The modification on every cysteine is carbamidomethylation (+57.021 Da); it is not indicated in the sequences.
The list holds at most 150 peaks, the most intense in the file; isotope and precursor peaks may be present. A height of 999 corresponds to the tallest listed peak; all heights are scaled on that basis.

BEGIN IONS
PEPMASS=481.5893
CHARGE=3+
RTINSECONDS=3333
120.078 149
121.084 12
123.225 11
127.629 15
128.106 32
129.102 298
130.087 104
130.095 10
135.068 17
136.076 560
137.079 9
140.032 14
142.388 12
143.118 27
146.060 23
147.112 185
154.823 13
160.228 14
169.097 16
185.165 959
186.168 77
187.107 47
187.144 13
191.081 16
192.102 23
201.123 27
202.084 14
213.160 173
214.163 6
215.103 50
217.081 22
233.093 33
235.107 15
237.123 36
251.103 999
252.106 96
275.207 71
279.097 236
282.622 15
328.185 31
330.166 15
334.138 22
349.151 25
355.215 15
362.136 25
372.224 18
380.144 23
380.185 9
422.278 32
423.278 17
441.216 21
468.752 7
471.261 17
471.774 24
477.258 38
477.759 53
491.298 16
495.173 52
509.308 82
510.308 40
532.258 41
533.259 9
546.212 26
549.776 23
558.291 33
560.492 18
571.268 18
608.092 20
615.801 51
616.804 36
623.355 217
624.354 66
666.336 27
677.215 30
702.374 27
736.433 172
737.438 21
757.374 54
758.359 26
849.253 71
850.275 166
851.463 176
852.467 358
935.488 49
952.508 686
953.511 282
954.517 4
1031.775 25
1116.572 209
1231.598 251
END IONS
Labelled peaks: 147.112 [y1 +K]; 275.207 [y2 +K]; 422.278 [y3 +F]; 509.308 [y4 +S]; 623.355 [y5 +N]; 736.433 [y6 +I]; 851.463 [y7 +D]; 952.508 [y8 +T]; 558.291 [y9^2+ +Y]; 615.801 [y10^2+ +D]; 213.160 [b2 +LV]; 328.185 [b3 +D]; 129.102 [y1-H2O]; 130.087 [y1-NH3]; 491.298 [y4-H2O]; 935.488 [y8-NH3]; 549.776 [y9-NH3^2+]; 185.165 [a2]; 187.107 [int VD-CO]; 202.084 [int NS]; 215.103 [int VD]; 217.081 [int TD]; 235.107 [int SF]; 251.103 [int DY-CO]; 279.097 [int DY]; 330.166 [int TDI]; 349.151 [int NSF]; 362.136 [int DYT-H2O]; 380.144 [int DYT]; 495.173 [int DYTD]; 136.076 [immonium Y]; 137.079 [immonium Y iso1]; 186.168 [a2 iso1]; 214.163 [b2 iso1]; 252.106 [int DY-CO iso1]; 423.278 [y3 iso1]; 510.308 [y4 iso1]; 624.354 [y5 iso1]; 737.438 [y6 iso1]; 953.511 [y8 iso1]; 954.517 [y8 iso2]
Call: LVDYTDINSFKK - 99%
Precursor mass error: +0.5 ppm
Explained intensity: 74%
Cleavages seen: 10 of 11
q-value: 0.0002
Source protein: Male fertility factor kl5 (kl-5, Q5LJN5)
Residues: 2792-2803
Taxon: Drosophila melanogaster

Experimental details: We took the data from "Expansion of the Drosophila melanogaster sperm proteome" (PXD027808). The specimen is from Drosophila melanogaster. Proteomic analysis of sperm isolated from seminal vesicles of Drosophila melanogaster males to expand the sperm proteome. Sperm came from 7-day-old virgin and mated males, about 300 males pooled per replicate, with two biological replicates per condition planned. Experimental condition: strain: w1118; material: sperm from seminal vesicles; time: 7 days old; medium: cornmeal medium. Digestion was done with trypsin. Spectrometer: Q Exactive.